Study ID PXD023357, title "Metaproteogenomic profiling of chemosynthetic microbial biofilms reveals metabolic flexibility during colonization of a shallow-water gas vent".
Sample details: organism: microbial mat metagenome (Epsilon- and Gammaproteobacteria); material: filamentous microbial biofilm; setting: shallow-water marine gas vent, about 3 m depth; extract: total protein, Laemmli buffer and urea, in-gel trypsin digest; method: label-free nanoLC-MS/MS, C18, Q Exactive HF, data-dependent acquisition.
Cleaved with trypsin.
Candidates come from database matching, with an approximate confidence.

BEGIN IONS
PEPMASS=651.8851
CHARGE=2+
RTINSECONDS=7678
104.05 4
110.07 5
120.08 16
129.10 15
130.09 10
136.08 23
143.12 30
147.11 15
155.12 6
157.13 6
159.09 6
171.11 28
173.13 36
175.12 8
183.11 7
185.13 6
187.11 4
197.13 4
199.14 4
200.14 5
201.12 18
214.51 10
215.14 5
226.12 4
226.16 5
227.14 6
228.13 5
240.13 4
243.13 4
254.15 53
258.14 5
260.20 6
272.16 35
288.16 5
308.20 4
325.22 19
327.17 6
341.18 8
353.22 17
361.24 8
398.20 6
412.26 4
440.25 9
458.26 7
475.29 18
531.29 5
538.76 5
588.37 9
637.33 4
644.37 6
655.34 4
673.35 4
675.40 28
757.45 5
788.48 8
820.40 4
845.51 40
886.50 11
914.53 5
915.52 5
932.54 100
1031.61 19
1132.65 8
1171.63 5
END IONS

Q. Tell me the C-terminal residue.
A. Lysine, K.

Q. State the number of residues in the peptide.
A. Peptide length = 13 residues.

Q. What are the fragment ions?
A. 147.11 = y1, 260.20 = y2, 361.24 = y3, 475.29 = y4, 588.37 = y5, 675.40 = y6, 788.48 = y7, 845.51 = y8, 932.54 = y9, 1031.61 = y10, 1132.65 = y11, 171.11 = b2, 272.16 = b3, 458.26 = b5, 129.10 = y1-H2O, 130.09 = y1-NH3, 914.53 = y9-H2O, 254.15 = b3-H2O, 353.22 = b4-H2O, 440.25 = b5-H2O, 143.12 = a2, 173.13 = int TV-CO, 183.11 = int TV-H2O, 187.11 = int VS, 197.13 = int LT-H2O, 200.14 = int IN-CO, 201.12 = int TV, 215.14 = int LT, 228.13 = int IN, 240.13 = int SGL-H2O, 258.14 = int SGL, 288.16 = int TVS

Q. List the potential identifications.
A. GLTVSGLSINTLK
Estimated probability: 0.99
Could also be: nothing close

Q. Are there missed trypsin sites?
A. Count: 0.

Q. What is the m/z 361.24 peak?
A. m/z 361.24, ion y3, the last 3 residues (TLK), charge 1+.

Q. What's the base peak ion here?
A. For m/z 932.54, the assignment is y9: the last 9 residues (SGLSINTLK), charge 1+.

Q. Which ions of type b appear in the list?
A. b2, b3 and b5.